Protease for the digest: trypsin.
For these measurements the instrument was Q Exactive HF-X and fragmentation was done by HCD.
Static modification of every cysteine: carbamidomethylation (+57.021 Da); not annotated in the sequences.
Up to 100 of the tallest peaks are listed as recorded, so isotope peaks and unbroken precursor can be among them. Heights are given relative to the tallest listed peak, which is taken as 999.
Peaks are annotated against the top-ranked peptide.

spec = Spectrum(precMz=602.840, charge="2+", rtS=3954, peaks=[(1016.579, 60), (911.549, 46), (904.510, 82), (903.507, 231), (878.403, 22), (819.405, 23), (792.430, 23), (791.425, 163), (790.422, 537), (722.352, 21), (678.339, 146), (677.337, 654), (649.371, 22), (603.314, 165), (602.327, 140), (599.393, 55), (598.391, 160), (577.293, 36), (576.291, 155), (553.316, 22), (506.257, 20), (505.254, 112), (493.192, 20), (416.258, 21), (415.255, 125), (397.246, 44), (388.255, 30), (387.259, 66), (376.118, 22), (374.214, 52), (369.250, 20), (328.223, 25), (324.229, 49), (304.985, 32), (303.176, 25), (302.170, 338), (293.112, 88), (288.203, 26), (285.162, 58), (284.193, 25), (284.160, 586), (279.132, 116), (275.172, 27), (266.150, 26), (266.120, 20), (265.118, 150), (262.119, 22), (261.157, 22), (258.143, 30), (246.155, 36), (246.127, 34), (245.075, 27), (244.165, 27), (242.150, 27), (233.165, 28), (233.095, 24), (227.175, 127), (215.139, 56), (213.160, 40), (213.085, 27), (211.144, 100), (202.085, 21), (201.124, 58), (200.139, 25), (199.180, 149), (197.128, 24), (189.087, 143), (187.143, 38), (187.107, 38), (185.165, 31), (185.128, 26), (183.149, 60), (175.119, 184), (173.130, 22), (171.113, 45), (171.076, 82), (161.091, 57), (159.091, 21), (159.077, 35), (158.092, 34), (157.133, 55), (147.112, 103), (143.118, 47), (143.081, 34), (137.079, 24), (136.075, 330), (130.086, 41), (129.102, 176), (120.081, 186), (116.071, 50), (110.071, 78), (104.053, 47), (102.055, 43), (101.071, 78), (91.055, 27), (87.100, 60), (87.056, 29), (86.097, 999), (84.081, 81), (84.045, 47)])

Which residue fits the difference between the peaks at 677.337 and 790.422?
The interval measures 113.085 and matches leucine or isoleucine (L/I), residue mass 113.084.

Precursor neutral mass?
1203.665 Da, the result of (m/z minus 1.00728) times 2.

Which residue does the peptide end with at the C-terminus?
Residue: arginine (R).

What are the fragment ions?
86.097: immonium L/I, 677.337: y6, 284.160: b3-H2O, 790.422: y7, 302.170: b3, 903.507: y8, 175.119: y1, 791.425: y7 isotope, 576.291: y5, 199.180: int LL-CO, 678.339: y6 isotope, 189.087: b2, 227.175: int LL, 415.255: b4, 505.254: y4, 171.076: b2-H2O, 904.510: y8 isotope, 101.071: immonium Q, 387.259: a4, 87.100: immonium L/I isotope, 285.162: b3-H2O isotope, 161.091: a2, 215.139: int TL, 374.214: y3, 104.053: immonium M, 84.045: immonium Q-NH3, 397.246: b4-H2O, 187.143: int TL-CO, 246.155: y2, 577.293: y5 isotope, 158.092: y1-NH3, 328.223: int TLL, 303.176: b3 isotope, 197.128: int TL-H2O, 792.430: y7 2nd isotope, 416.258: b4 isotope, 506.257: y4 isotope

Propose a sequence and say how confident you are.
#1 STLLITAMQAR, probability 99%

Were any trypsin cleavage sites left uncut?
No.